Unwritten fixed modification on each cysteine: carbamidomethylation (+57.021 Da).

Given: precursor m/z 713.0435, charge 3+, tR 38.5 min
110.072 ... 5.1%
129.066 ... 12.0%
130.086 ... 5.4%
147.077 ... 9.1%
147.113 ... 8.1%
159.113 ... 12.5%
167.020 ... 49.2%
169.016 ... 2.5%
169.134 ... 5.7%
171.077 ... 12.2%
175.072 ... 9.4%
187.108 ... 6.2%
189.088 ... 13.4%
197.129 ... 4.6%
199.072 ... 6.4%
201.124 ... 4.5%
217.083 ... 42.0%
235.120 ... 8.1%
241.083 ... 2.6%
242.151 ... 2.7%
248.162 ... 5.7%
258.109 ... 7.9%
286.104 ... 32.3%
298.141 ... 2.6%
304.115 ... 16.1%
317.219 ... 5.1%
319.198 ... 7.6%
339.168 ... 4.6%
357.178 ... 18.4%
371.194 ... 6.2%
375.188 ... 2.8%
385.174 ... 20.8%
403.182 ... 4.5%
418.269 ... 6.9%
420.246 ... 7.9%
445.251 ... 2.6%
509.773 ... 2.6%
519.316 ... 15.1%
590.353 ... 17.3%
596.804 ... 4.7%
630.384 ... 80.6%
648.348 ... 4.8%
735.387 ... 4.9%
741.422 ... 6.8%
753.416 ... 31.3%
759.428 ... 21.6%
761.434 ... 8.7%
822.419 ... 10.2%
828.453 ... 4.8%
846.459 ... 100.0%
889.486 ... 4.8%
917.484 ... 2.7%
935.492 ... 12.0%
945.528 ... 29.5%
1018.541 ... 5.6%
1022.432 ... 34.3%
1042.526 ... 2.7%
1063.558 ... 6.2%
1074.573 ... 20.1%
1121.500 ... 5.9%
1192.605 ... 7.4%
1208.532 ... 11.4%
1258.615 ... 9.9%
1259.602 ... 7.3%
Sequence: SSPVVHQSLQEVSEPLTATK
Estimated confidence: 0.99
Not ruled out: none
Modifications: none | Mass error: +1.1 ppm | Share of listed intensity explained: 60% | Bonds covered: 14 of 19 | Protein: Tyrosine-protein phosphatase non-receptor type 14 (PTPN14, Q15678)
Fragment matches: 110.07 -> H immonium, 130.09 -> y1-NH3, 147.08 -> a2, 147.11 -> y1, 159.11 -> internal-VS-CO, 169.13 -> internal-PV-CO, 175.07 -> b2, 187.11 -> internal-VS, 189.09 -> internal-SE-CO, 197.13 -> internal-PV, 199.07 -> internal-SE-H2O, 201.12 -> internal-SL, 217.08 -> internal-SE, 242.15 -> internal-LQ, 248.16 -> y2, 258.11 -> internal-QE, 319.20 -> y3, 339.17 -> internal-QEV-H2O, 357.18 -> internal-QEV, 371.19 -> b4, 420.25 -> y4, 596.80 -> b11++, 630.38 -> y6, 648.35 -> internal-PVVHQS, 735.39 -> b7, 741.42 -> y7-H2O, 759.43 -> y7, 822.42 -> b8, 828.45 -> y8-H2O, 846.46 -> y8, 917.48 -> b9-H2O, 935.49 -> b9, 945.53 -> y9, 1063.56 -> b10, 1074.57 -> y10, 1192.61 -> b11

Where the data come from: organism=Homo sapiens. Fragmentation type: HCD.